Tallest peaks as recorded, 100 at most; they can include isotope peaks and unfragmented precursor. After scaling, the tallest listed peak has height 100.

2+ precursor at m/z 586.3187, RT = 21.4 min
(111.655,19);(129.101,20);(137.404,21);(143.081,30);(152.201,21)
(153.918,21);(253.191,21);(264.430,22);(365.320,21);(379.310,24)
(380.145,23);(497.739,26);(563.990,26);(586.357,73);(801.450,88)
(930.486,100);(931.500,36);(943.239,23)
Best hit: AAVEEDVLIGR
ID confidence: strong
Also possible: none found
PTMs: none
Molecular formula: C50H86N14O18
Mass error: -1.4 ppm
Matched intensity: 35%
Bond coverage: 3 of 10
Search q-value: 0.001
Observed mass: 1170.623 Da
Annotated peaks:
| m/z | ion |
|---|---|
| 801.450 | y7 |
| 930.486 | y8 |
| 143.081 | b2 |

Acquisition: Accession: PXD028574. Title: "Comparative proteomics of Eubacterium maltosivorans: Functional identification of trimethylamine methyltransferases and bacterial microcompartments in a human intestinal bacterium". The sample originates from Eubacterium maltosivorans. Experimental condition: material: cells; medium: basal medium with 2.5 g/L peptone and 2.5 g/L yeast extract; treatment: carnitine; dose: 20 mM; time: late exponential phase. Protein cleavage by trypsin. Fragmentation: HCD; instrument: Orbitrap Exploris 480.